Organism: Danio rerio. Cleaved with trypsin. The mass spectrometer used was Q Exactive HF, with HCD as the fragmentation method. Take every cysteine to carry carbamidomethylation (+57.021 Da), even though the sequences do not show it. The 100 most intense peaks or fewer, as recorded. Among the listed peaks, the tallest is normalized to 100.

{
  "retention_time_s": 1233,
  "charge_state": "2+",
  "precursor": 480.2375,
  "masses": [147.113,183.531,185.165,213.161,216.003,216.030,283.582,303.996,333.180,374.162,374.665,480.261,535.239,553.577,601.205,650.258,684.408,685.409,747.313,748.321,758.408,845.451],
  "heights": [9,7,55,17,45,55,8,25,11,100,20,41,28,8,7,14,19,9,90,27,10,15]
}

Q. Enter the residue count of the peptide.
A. Residue count: 9.

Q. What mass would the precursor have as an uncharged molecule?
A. From (m/z − 1.00728) × 2 we get 958.460 Da.

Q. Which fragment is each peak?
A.
y(1) +K	147.113
y(3) +GE	333.180
y(5) +SD	535.239
y(6) +D	650.258
y(7) +P	747.313
y(7)^2+	374.162
b(2) +VL	213.161
a(2)	185.165
y(7)^2+ M+1	374.665
y(7) M+1	748.321

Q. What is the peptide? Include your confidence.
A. VLPDSDGEK (99%)

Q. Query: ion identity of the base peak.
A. m/z 374.162 = y(7)^2+; the last 7 residues (PDSDGEK), charge 2+.

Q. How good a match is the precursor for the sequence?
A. The calculated m/z equals 480.2376; accordingly, the error equals -0.3 ppm.